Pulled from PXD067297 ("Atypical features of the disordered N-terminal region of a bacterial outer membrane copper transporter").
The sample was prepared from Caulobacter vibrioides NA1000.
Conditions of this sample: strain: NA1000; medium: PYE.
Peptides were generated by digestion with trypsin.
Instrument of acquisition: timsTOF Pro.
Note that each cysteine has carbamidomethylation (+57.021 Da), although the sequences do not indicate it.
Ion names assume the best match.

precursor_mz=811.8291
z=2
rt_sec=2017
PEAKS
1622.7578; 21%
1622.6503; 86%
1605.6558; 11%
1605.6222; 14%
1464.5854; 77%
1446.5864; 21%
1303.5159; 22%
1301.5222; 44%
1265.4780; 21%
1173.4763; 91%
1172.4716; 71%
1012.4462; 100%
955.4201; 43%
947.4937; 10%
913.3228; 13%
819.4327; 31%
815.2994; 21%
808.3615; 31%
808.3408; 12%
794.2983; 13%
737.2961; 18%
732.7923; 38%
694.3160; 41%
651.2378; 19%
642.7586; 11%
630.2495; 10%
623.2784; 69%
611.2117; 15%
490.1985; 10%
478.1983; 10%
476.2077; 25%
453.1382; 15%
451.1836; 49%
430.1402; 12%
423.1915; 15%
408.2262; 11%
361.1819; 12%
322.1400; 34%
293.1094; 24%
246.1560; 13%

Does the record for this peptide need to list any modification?
No reportable modification.

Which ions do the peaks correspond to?
1012.4462 is y9 | 1173.4763 is y10 13C | 1622.6503 is precursor | 1464.5854 is y12 | 1172.4716 is y10 | 623.2784 is y5 | 451.1836 is b4 | 1301.5222 is y11 | 955.4201 is y8 | 694.3160 is y6 | 732.7923 is y12^2 | 322.1400 is b3 | 808.3615 is y7 | 476.2077 is y4 | 815.2994 is b7 | 1446.5864 is y12-H2O | 611.2117 is b5 | 246.1560 is y2 | 361.1819 is y3 | 642.7586 is y11-NH3^2

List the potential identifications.
SAYECGFNAFDDAR - 99%

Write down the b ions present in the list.
b3, b4, b5 and b7.